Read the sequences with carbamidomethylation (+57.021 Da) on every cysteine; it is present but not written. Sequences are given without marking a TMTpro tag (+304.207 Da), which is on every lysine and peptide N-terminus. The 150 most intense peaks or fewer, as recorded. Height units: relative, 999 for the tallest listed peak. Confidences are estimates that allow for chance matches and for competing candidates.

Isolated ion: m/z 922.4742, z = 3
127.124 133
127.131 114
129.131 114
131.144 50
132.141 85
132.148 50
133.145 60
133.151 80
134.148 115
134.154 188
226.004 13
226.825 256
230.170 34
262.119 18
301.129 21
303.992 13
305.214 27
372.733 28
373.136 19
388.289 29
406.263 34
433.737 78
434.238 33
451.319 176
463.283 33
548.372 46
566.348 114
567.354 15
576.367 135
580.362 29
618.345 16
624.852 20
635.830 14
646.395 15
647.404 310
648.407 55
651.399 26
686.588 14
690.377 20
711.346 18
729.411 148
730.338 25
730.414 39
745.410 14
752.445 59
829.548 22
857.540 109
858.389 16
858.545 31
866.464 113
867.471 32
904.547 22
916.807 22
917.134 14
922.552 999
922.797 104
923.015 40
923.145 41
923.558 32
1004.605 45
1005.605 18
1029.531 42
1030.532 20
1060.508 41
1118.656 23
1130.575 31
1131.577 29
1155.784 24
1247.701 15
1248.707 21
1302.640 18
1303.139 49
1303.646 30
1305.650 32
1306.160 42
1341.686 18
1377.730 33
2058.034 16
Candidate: TGIAPLFNEEQMTYHYDK
Reliability: 99%
Could also be: n/a
PTMs: only the fixed ones
Mass error: -0.7 ppm
Share of listed intensity explained: 57%
Bonds covered: 14 of 17
Measured neutral mass: 2764.401 Da
Order taken from the database: P5-L6, E10-M12
Assignments:
127.124 reporter ion
127.131 reporter ion
129.131 reporter ion
131.144 reporter ion
132.141 reporter ion
132.148 reporter ion
133.145 reporter ion
133.151 reporter ion
134.148 reporter ion
134.154 reporter ion
262.119 internal-FN
301.129 internal-YH
305.214 intact tag
373.136 internal-NEE
406.263 b1
433.737 y4²⁺
434.238 y4²⁺+i
451.319 y1
463.283 b2
548.372 a3
566.348 y2
567.354 y2+i
576.367 b3
647.404 b4
648.407 b4+i
729.411 y3
730.338 internal-PLFNEE
730.414 y3+i
829.548 a6
857.540 b6
858.545 b6+i
866.464 y4
867.471 y4+i
916.807 prec-NH3³⁺
917.134 prec-NH3³⁺+i
1004.605 b7
1005.605 b7+i
1029.531 y5
1030.532 y5+i
1118.656 b8
1130.575 y6
1131.577 y6+i
1247.701 b9
1248.707 b9+i

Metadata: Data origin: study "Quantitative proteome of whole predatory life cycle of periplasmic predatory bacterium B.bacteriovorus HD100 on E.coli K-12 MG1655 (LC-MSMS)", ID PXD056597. The biological material was derived from Bdellovibrio bacteriovorus HD100. Peptides were produced with trypsin as the protease. Source instrument: Orbitrap Fusion Lumos.